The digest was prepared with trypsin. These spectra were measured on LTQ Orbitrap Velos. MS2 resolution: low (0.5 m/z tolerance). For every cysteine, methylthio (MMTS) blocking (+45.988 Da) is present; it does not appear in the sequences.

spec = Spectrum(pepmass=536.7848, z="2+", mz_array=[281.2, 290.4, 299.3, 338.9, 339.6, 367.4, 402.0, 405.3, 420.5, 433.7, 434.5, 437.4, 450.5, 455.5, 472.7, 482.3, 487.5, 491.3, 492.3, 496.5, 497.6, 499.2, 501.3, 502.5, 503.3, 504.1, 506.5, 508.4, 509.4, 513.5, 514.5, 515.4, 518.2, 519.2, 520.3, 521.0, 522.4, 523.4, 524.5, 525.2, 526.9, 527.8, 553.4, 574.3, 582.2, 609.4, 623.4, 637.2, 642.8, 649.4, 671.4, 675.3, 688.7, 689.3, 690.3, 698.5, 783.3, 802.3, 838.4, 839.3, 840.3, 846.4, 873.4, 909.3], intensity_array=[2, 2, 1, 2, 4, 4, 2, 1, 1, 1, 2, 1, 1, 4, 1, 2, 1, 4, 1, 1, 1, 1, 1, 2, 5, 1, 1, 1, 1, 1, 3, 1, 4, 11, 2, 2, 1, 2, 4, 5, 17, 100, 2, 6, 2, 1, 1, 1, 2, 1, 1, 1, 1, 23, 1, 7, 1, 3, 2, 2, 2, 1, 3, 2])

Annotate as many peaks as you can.
- y4, 503.3
- y5 +A, 574.3
- y6 +D, 689.3
- y7 +I, 802.3
- y8 +A, 873.4
- b5-NH3, 482.3
- b9-NH3, 909.3
- parent-H2O²⁺, 527.8
- y4 M+1, 504.1
- y6 M+1, 690.3

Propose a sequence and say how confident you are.
1. QAAIDADQIK, probability 99%

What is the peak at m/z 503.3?
m/z 503.3 is due to y4, that is, the last 4 residues (DQIK), charge 1+.

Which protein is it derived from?
Laminin subunit gamma-2 (BEMITA_LOCUS5419, A0A9P0G4M0), residues 1144 to 1153.

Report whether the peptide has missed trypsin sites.
The peptide contains none.